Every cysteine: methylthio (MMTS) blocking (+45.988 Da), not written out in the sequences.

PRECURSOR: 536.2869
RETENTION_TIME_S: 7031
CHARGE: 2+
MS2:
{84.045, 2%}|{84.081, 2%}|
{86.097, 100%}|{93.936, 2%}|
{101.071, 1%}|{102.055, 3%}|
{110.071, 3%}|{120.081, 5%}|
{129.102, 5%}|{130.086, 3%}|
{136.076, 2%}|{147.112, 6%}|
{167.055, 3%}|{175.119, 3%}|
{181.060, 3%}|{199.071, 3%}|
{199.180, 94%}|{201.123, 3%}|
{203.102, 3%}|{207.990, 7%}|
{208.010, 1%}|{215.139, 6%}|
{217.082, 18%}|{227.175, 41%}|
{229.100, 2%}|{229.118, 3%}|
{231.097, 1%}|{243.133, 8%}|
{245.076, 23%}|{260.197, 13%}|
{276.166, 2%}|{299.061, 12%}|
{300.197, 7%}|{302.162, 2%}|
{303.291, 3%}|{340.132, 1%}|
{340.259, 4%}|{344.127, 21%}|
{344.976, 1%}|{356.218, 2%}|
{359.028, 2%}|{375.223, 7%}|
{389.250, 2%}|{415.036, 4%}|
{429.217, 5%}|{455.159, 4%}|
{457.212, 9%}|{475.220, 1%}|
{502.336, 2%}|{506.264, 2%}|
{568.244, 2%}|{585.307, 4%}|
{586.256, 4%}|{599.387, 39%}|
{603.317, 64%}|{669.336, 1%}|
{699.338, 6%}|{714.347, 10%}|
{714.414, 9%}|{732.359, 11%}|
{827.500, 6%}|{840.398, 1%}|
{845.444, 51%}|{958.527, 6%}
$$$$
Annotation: [(175.119, "y1"), (276.166, "y2"), (389.250, "y3"), (502.336, "y4"), (599.387, "y5"), (300.197, "y5++"), (714.414, "y6"), (827.500, "y7"), (245.076, "b2"), (217.082, "a2"), (84.045, "imm(E-H2O)"), (86.097, "imm(L/I)"), (102.055, "imm(E)")]
Peptide call: DELDPLLTR
Reliability: 0.99
Formula: C46H78N12O17; Calculated monoisotopic mass: 1070.5608 Da; Mass error: -1.4 ppm; Intensity explained: 32%; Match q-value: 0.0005; Observed mass: 1070.559 Da
Likely interfering peptide: IILEPMDLK, 2+, precursor 536.31. Ions: y1 147.112, b2 227.175, y2 260.197, b3 340.259, y3 375.223, y4 506.264, y5 603.317, y6 732.359, y7 845.444, y8 958.527

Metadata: Sample origin: Mus musculus. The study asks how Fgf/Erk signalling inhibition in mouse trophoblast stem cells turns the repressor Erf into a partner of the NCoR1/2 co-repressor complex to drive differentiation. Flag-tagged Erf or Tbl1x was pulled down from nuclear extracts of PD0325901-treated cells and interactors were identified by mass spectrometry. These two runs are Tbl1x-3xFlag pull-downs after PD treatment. Recorded for this sample: strain: TSGFP trophoblast stem cell line; material: trophoblast stem cells; genotype: Tbl1x-3xFlag overexpression; treatment: PD0325901; dose: 3 µM; extract: anti-FLAG co-immunoprecipitation of nuclear extract, on-bead digest; method: Q Exactive HF. Protease for the digest: trypsin. Fragmentation: HCD.